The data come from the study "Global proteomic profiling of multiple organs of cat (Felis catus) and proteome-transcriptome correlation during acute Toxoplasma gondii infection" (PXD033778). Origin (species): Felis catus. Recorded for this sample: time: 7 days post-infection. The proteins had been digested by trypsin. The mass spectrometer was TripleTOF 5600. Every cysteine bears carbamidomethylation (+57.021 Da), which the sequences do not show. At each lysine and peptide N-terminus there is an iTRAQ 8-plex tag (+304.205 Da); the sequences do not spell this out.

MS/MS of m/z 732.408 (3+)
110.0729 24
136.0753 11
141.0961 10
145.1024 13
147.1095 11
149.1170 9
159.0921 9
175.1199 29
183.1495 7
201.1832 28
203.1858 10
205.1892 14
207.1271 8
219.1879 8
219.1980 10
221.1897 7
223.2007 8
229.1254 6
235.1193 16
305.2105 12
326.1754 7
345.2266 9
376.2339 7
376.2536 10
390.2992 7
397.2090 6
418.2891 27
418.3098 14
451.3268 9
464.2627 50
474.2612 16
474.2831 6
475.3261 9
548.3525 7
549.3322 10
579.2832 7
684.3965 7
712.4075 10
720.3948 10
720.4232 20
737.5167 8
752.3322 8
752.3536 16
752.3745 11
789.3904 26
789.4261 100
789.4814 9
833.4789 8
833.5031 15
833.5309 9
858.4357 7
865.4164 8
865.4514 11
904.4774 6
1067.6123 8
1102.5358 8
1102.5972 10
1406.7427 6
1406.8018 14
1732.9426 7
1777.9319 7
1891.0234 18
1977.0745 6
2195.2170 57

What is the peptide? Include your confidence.
LMYFKDPLDAFAR
P(correct): 0.99

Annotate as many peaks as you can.
136.08 [imm. Y], 175.12 [y1], 229.13 [y2-NH3], 390.30 [a1], 397.21 [int. PLDA], 418.29 [b1], 464.26 [y4], 549.33 [b2], 579.28 [y5], 684.40 [a3], 712.41 [b3], 789.43 [y7], 1406.80 [b6], 1777.93 [y12], 2195.22 [precursor]

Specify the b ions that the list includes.
b1, b2, b3 and b6.

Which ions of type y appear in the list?
y1, y4, y5, y7 and y12.